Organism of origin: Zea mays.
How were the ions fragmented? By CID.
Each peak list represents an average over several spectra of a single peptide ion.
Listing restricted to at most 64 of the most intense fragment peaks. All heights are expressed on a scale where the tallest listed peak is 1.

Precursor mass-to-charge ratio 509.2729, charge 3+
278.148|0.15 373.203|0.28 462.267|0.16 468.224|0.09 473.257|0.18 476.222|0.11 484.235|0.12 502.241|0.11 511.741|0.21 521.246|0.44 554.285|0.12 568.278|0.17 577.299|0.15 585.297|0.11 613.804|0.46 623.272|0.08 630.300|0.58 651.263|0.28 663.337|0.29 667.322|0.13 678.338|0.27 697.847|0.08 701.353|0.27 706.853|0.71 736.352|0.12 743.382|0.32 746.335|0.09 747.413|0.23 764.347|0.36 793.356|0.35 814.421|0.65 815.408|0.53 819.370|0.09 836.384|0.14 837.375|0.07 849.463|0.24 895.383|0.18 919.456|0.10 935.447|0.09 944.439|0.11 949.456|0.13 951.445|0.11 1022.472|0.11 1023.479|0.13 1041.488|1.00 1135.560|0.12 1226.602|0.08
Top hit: ISVGKPEHTDALMK 0.99
Monoisotopic mass: 1524.7970 Da; Intensity explained: 48%; Stretches of unproven order: M13-K14
Annotation: 278.15 y2; 462.27 y4; 577.30 y5; 678.34 y6; 815.41 y7; 944.44 y8; 1041.49 y9; 521.25 y9 2+; 585.30 y10 2+; 1226.60 y11; 613.80 y11 2+; 663.34 y12 2+; 706.85 y13 2+; 1135.56 b11; 568.28 b11 2+; 1023.48 y9-H2O; 697.85 y13-H2O 2+; 651.26 int PEHTDA